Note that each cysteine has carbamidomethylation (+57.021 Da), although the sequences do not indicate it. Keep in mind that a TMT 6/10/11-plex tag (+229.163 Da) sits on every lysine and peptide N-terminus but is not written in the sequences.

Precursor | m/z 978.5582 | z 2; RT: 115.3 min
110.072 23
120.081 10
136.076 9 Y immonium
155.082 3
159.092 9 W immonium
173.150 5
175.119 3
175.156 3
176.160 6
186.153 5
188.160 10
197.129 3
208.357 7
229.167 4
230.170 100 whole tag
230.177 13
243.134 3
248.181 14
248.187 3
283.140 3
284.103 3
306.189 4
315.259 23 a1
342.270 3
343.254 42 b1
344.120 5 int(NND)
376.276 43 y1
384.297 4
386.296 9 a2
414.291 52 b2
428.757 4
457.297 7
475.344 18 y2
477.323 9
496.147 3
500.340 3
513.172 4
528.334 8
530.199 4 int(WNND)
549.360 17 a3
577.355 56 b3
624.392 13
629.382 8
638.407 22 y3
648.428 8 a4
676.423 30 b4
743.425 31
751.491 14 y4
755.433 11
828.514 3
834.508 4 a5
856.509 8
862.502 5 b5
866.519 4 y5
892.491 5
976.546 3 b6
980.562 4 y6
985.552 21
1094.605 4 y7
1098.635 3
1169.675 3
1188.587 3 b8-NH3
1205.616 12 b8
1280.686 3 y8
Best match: LAYVWNNDIYVK [99%]
Chemical formula: C88[13C]8H144N18[15N]2O23
Monoisotopic mass: 1955.0922 Da
Precursor mass error: +4.9 ppm
Share of listed intensity explained: 64%
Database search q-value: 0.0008
Protein match: Dipeptidyl peptidase 4 (DPP4, P27487)
Residues: 164-175
Organism: Homo sapiens
Order taken from the database: none
Probably mixed in: LNATNIELATVQPGQNFHMFTK/3 at m/z 978.20, with 457.297 = b2; 477.323 = y2; 528.334 = b3; 624.392 = y3; 629.382 = b4; 743.425 = b5; 755.433 = y4; 856.509 = b6; 892.491 = y5; 985.552 = b7; 1098.635 = b8; 1169.675 = b9

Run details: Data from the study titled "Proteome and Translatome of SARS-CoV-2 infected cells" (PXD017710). Organism of origin: Homo sapiens. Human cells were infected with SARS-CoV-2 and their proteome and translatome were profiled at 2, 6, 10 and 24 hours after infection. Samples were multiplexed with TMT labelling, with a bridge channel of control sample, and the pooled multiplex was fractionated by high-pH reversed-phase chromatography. The sample: run type: fraction series; material: cells; fraction: 8. Digest: trypsin. Spectra were acquired by HCD fragmentation; the instrument was Q Exactive HF.